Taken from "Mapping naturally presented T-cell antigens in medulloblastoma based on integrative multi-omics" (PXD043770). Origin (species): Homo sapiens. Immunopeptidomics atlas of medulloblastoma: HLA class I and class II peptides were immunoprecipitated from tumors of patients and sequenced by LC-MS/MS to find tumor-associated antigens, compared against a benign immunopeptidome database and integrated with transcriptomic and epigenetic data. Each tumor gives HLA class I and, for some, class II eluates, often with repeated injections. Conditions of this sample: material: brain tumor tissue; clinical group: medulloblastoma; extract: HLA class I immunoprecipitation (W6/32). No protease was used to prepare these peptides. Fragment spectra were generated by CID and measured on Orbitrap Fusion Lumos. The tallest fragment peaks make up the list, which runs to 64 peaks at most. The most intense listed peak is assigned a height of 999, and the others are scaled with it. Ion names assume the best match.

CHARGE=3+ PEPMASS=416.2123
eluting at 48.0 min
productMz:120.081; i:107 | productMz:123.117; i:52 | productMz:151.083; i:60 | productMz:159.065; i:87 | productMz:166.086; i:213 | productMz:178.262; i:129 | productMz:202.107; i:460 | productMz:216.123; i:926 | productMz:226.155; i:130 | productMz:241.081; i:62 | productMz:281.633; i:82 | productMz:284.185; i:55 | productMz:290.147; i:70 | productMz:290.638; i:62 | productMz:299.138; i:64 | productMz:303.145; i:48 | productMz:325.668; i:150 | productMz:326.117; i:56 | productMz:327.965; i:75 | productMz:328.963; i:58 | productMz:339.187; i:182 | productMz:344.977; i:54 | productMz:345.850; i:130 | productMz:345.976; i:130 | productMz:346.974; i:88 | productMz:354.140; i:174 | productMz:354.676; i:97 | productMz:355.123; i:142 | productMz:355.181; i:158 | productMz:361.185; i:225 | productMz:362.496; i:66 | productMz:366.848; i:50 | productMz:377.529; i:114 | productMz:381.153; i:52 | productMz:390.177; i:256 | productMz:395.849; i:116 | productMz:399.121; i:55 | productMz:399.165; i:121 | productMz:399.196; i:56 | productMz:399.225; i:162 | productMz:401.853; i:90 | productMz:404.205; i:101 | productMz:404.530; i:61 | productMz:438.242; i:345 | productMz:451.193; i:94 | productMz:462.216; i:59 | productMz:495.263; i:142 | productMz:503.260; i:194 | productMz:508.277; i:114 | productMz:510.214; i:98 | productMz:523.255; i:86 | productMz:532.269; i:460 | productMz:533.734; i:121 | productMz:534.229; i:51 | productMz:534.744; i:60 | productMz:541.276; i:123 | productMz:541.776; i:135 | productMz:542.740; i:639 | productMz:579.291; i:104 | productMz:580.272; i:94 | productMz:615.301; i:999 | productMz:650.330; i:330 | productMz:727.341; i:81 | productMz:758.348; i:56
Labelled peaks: {"y1 +F": 166.086, "y2 +H": 303.145, "y3 +S": 390.177, "y4 +L": 503.260, "y5 +F": 650.330, "y5^2": 325.668, "y7^2 +PK": 438.242, "y8^2 +N": 495.263, "b9^2": 541.276, "b2-NH3": 241.081, "b3-H2O": 354.140, "b3-NH3": 355.123, "b4-H2O": 451.193, "b5-H2O": 579.291, "b5-NH3": 580.272, "b5-H2O^2": 290.147, "b5-NH3^2": 290.638, "b6-NH3": 727.341, "b9-H2O^2": 532.269, "immonium F": 120.081, "b9^2 13C": 541.776}
Top hit: QENPKFLSHF
Confidence: confident
Mods: none
Elemental formula: C58H83N15O16
Theoretical neutral mass: 1245.6142 Da
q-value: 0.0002
Protein match: Protein flightless-1 homolog (FLII, Q13045)
Organism: Homo sapiens
Precursor neutral mass: 1245.615 Da